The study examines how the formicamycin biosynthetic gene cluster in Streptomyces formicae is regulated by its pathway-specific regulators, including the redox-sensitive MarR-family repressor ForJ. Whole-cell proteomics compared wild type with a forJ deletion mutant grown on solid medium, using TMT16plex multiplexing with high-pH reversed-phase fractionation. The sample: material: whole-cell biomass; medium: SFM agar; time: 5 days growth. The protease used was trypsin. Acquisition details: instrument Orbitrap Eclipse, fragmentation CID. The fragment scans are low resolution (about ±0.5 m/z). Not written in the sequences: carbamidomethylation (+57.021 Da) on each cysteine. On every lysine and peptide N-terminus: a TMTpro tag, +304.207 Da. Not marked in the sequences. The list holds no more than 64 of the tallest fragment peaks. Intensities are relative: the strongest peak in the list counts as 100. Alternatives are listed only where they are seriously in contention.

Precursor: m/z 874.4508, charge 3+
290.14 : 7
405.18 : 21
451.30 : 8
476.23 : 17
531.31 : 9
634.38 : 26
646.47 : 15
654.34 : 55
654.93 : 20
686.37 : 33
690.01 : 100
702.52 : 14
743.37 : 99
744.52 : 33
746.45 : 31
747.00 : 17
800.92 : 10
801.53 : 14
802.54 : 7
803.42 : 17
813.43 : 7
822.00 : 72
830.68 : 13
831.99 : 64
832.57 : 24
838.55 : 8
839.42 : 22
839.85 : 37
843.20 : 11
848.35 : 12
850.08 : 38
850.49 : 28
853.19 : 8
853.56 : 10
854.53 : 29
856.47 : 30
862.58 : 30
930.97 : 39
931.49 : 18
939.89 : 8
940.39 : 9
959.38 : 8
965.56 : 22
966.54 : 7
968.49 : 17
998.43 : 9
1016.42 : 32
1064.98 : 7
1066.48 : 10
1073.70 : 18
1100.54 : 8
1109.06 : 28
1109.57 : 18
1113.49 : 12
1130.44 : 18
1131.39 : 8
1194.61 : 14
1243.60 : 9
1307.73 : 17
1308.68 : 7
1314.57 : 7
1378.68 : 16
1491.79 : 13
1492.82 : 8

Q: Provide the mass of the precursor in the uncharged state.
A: The neutral mass is 2620.331 Da, from (m/z − 1.00728) × 3.

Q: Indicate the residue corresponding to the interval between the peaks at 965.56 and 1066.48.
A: The peaks are 100.92 apart, matching threonine (T) with residue mass 101.05.

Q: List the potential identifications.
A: SLEPAYTQLALNGSEGPLADDR
ID confidence: 0.99
Next best: nothing close

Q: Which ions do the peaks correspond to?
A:
b10^2 690.01
y7 743.37
b13^2 831.99
b9^2 654.34
b15-H2O^2 930.97
y6 686.37
y7 isotope 744.52
y10 1016.42
b11^2 746.45
b19^2 1109.06
b3 634.38
b6 965.56
y3 405.18
b18^2 1073.70
y11 1130.44
y4 476.23
b12^2 803.42
b16^2 968.49
b9 1307.73
b10 1378.68
b8 1194.61
b11 1491.79
y11-NH3 1113.49
b7 1066.48
y12 1243.60
b15^2 940.39
y10-H2O 998.43
b11 isotope 1492.82
y11 isotope 1131.39
y9 959.38
b6 isotope 966.54
y13 1314.57
y2 290.14
b9 isotope 1308.68

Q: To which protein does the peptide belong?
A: Oligopeptide ABC transporter, periplasmic oligopeptide-binding protein OppA (KY5_5209, A0A291QFD3), residues 357 to 378.

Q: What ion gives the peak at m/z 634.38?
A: Identity of m/z 634.38: b3 - the first 3 residues (SLE), charge 1+.

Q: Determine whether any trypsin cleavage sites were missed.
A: No missed sites.

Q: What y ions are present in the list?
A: y2, y3, y4, y6, y7, y9, y10, y11, y12 and y13.